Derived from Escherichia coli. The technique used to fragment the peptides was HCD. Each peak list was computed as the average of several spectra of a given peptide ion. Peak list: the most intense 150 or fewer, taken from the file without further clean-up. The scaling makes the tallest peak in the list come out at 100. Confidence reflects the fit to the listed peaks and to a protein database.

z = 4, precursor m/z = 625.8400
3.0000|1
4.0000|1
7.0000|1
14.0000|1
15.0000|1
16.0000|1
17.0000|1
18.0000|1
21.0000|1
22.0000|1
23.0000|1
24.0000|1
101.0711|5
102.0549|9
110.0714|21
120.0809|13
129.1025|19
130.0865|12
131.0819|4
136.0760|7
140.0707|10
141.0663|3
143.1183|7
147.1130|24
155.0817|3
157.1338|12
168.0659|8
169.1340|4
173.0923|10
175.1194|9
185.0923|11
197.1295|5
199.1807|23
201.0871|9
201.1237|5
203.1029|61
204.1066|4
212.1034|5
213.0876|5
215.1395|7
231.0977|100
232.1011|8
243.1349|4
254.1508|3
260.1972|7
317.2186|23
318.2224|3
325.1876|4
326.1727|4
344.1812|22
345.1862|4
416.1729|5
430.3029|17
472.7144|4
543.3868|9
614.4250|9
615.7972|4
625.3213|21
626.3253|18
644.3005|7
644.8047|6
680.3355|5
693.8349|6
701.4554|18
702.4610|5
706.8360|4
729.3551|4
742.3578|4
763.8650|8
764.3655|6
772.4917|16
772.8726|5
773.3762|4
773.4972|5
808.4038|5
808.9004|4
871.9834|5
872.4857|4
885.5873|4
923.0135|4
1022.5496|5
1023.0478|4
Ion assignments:
101.0711 → immonium Q
102.0549 → immonium E
110.0714 → immonium H
129.1025 → y1-H2O
130.0865 → y1-NH3
147.1130 → y1
203.1029 → a2
204.1066 → a2 isotope
213.0876 → b2-H2O
215.1395 → int EI-CO
231.0977 → b2
232.1011 → b2 isotope
243.1349 → int EI
260.1972 → y2
317.2186 → y3
318.2224 → y3 isotope
326.1727 → b3-H2O
344.1812 → b3
345.1862 → b3 isotope
430.3029 → y4
543.3868 → y5
614.4250 → y6
644.3005 → b13++
644.8047 → b13++ isotope
693.8349 → b14++
701.4554 → y7
702.4610 → y7 isotope
729.3551 → b15++
763.8650 → b16-H2O++
764.3655 → b16-H2O++ isotope
772.4917 → y8
772.8726 → b16++
773.3762 → b16++ isotope
773.4972 → y8 isotope
1022.5496 → y22++
1023.0478 → y22++ isotope
Interpretation: TEIIAETGAGQHGVASALASALLGLK with a sodium ion in place of a proton (+21.982 Da); the site is not settled (0.99)
Protein: Tryptophan synthase beta chain (trpB, P0A879) | Protein positions: 104-129 | Organism: Escherichia coli